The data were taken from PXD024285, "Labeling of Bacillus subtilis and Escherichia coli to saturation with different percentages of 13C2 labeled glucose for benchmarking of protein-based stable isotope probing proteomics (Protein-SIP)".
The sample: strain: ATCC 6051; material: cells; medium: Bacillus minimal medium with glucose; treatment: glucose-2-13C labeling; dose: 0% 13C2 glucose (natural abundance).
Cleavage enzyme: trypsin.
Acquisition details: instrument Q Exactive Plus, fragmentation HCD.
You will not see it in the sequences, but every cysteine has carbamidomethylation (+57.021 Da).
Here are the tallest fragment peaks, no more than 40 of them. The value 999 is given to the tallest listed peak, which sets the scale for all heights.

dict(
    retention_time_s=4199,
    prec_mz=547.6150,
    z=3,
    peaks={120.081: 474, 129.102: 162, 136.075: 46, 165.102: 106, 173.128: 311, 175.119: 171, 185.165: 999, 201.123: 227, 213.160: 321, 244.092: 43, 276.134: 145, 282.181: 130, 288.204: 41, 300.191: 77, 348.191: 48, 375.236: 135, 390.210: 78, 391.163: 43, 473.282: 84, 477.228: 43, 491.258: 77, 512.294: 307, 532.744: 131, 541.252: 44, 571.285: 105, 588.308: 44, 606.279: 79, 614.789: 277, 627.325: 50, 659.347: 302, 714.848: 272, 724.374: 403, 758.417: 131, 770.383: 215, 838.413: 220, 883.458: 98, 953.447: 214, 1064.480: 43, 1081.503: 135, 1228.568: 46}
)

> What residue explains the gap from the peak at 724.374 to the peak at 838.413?
Subtraction gives 114.039, which matches the residue mass of asparagine (N) (114.043).

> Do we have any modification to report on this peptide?
None to report.

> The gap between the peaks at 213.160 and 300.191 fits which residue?
A difference of 87.031 is observed; it matches serine (S), residue mass 87.032.

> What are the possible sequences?
LVSLFQDNPDHSIR
Assignment confidence: good, 90%

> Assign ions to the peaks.
120.081 [immonium F], 173.128 [internal SL-CO], 175.119 [y1], 185.165 [a2], 201.123 [internal SL], 213.160 [b2], 244.092 [internal QD], 276.134 [internal FQ], 282.181 [b3-H2O], 288.204 [y2], 300.191 [b3], 348.191 [internal SLF], 375.236 [y3], 391.163 [internal FQD], 477.228 [y8(2+)], 512.294 [y4], 532.744 [y9-NH3(2+)], 541.252 [y9(2+)], 606.279 [y10-NH3(2+)], 614.789 [y10(2+)], 627.325 [y5], 714.848 [y12(2+)], 724.374 [y6], 838.413 [y7], 953.447 [y8], 1064.480 [y9-NH3], 1081.503 [y9], 1228.568 [y10]
Another precursor seems to contribute: RADLDAQLVADNIAR, charge 3, m/z 547.63; its peaks: 473.282 [y4], 571.285 [b5], 588.308 [y5], 659.347 [y6], 758.417 [y7], 770.383 [b7], 883.458 [b8]